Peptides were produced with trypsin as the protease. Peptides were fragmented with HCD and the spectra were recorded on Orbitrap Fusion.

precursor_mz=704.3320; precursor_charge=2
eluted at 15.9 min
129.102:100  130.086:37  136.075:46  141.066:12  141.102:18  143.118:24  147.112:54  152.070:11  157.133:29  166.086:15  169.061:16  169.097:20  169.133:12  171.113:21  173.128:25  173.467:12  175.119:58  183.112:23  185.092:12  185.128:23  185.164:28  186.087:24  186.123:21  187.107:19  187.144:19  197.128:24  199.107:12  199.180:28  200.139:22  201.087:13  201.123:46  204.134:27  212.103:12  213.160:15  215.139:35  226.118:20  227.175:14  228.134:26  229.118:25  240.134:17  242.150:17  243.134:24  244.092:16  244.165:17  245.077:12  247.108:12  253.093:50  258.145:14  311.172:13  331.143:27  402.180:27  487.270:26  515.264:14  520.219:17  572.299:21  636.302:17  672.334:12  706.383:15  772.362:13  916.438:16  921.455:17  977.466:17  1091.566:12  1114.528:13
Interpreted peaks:
y1 147.112
y2 204.134
y6 636.302
b2 253.093
b7 772.362
y1-H2O 129.102
y1-NH3 130.086
y2-H2O 186.123
y2-NH3 187.107
y6-CH4SO 572.299
y11-CH4SO 1091.566
precursor-CH4SO++ 672.334
Putative peptide: HDSFITAPM[Oxidation]STGK
Probability correct: 90%
Not ruled out: none
Elemental formula: C60H94N16O21S
Monoisotopic mass: 1406.6500 Da
Mass error: -0.4 ppm
Matched intensity: 26%
Bond coverage: 4 of 12
Precursor neutral mass: 1406.649 Da
Order not shown by the fragments: H1-D2, S3-A7, P8-T11